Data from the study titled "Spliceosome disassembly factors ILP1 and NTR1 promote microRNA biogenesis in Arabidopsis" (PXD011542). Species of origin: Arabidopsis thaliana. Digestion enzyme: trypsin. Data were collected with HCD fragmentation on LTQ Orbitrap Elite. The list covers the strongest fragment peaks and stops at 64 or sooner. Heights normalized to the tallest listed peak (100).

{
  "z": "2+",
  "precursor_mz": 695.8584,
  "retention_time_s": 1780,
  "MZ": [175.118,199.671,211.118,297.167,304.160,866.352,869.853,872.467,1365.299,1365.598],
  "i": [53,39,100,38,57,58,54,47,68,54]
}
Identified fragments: 175.12 is y(1) | 211.12 is b(2)-NH3 | 304.16 is y(2) | 872.47 is b(8)
Suggested sequence: ARPDVYLGTNER
ID confidence: 90%
Lower-ranked matches: none
Modifications: none
Chemical formula: C59H95N19O20
Precursor error: +1.6 ppm
Backbone bonds with an ion: 3 of 11
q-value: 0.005